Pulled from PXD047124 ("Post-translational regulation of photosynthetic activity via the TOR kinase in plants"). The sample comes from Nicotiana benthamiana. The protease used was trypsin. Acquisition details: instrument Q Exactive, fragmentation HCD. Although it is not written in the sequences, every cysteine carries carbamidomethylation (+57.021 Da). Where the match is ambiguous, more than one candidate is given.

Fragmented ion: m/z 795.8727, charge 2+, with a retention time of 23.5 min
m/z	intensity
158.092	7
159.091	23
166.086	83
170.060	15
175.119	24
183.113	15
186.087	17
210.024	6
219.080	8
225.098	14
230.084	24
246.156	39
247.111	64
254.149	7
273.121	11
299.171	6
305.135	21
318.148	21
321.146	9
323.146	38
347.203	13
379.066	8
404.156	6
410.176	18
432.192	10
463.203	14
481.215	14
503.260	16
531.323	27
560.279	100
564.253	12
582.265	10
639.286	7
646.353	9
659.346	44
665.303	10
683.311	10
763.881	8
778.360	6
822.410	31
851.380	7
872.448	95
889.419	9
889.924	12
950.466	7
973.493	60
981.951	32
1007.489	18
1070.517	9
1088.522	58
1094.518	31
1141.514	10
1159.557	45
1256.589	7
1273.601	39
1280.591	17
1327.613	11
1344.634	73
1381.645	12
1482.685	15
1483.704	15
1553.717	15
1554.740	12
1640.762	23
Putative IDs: {"VM[+15.9949]ANADTPEDALTAR": "confident, 99%"}
Formula: C64H107N19O26S; Calculated monoisotopic mass: 1589.7355 Da; Mass error: -2.9 ppm; Bonds covered: 11 of 14; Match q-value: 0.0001; Measured neutral mass: 1589.731 Da; Residues the ladder does not order: V1-M2, P8-E9, A11-L12
Peak identities: 175.119 -> y1, 246.156 -> y2, 347.203 -> y3, 531.323 -> y5, 646.353 -> y6, 872.448 -> y8, 973.493 -> y9, 1088.522 -> y10, 1159.557 -> y11, 1273.601 -> y12, 1344.634 -> y13, 247.111 -> b2, 318.148 -> b3, 432.192 -> b4, 158.092 -> y1-NH3, 1070.517 -> y10-H2O, 1327.613 -> y13-NH3, 183.113 -> b2-CH4SO, 254.149 -> b3-CH4SO, 186.087 -> AN internal, 219.080 -> M[+15.9949]A internal, 404.156 -> M[+15.9949]ANA internal